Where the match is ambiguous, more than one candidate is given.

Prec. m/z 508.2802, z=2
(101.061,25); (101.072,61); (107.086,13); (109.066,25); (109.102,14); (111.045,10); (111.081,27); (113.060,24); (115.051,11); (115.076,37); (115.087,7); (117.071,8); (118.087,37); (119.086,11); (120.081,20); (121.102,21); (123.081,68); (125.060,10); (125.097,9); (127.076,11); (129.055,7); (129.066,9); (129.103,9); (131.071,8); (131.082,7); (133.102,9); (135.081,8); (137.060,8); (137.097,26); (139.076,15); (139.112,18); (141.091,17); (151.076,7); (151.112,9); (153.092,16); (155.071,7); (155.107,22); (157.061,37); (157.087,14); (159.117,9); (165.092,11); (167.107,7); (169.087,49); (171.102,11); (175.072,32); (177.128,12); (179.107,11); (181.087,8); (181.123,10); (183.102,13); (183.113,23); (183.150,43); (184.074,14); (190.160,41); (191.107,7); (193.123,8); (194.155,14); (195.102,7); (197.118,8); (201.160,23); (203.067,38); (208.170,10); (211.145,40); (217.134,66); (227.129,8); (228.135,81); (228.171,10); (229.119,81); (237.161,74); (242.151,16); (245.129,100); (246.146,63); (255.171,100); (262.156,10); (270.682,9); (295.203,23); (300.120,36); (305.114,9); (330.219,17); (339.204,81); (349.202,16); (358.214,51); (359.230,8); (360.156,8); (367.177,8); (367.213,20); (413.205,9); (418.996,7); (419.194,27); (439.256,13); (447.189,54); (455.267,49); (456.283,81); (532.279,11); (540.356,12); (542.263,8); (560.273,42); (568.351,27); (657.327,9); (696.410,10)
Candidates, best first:
#1 SDPFIPLQV (confidence 0.99)
Elemental formula: C48H74N10O14 | Precursor mass error: +7.1 ppm | Intensity explained: 39% | Backbone bonds with an ion: 7 of 8 | Protein match: AP2-associated protein kinase 1 (Aak1, Q3UHJ0) | Location: 774-782
Labelled peaks: 118.087 -> y1; 246.146 -> y2; 359.230 -> y3; 456.283 -> y4; 203.067 -> b2; 300.120 -> b3; 447.189 -> b4; 560.273 -> b5; 657.327 -> b6; 228.135 -> y2-H2O; 229.119 -> y2-NH3; 439.256 -> y4-NH3; 542.263 -> b5-H2O; 175.072 -> a2; 419.194 -> a4; 532.279 -> a5; 339.204 -> internal PLQ; 358.214 -> internal PFI; 360.156 -> internal DPF; 455.267 -> internal PFIP; 568.351 -> internal PFIPL; 696.410 -> internal PFIPLQ; 101.072 -> immonium Q; 120.081 -> immonium F

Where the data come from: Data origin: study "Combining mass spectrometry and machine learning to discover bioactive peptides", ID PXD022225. The sample analysed here came from Mus musculus. Conditions of this sample: material: brain; strain: C57BL/KS; genotype: Lepr db/+; health: lean control; time: age 15 weeks. Enzyme field: none; sample not digested. Fragmented using HCD.